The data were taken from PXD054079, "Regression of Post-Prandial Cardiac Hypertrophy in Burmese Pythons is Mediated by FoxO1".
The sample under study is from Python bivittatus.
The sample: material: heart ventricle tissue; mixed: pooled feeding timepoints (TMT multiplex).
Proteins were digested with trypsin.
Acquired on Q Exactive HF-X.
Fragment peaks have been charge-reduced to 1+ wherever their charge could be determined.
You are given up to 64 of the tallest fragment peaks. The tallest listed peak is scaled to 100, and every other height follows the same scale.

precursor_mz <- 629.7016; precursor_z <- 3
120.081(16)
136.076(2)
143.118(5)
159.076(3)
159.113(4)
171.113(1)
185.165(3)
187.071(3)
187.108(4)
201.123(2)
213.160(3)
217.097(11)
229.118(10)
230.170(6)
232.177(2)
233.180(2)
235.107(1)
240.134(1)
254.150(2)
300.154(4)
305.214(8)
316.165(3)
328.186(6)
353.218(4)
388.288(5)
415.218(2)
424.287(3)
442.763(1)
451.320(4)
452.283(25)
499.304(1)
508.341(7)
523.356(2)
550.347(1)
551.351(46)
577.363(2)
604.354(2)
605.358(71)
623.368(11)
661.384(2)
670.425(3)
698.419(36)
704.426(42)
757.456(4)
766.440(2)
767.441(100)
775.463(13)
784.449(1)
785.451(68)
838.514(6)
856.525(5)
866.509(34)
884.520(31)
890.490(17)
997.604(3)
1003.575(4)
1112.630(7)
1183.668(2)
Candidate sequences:
- [TMTpro]-FVFSVLDAVN[Ammonia-loss]GK[TMTpro], 0.75
- another sequence or form, 0.25
Neutral mass: 1886.083 Da
Explained peaks: 767.44 (b4-H2O) | 605.36 (y3) | 785.45 (b4) | 551.35 (b2) | 704.43 (y4) | 698.42 (b3) | 866.51 (b5-H2O) | 884.52 (b5) | 452.28 (b1) | 890.49 (y6) | 120.08 (Imm-F) | 775.46 (y5) | 217.10 (internal-FS-H2O) | 229.12 (internal-LD) | 305.21 (intact tag) | 1112.63 (b7) | 508.34 (y2) | 328.19 (internal-VLD) | 856.53 (a5) | 143.12 (internal-AV-CO) | 757.46 (a4) | 159.11 (internal-SV-CO) | 1003.58 (y7) | 451.32 (y1) | 187.11 (internal-SV) | 300.15 (internal-LDA) | 159.08 (internal-DA-CO) | 424.29 (a1) | 187.07 (internal-DA) | 670.43 (a3) | 997.60 (b6) | 213.16 (internal-VL) | 185.17 (internal-VL-CO) | 523.36 (a2) | 415.22 (internal-SVLD) | 201.12 (internal-LD-CO) | 1183.67 (b8) | 171.11 (internal-AV) | 235.11 (internal-FS)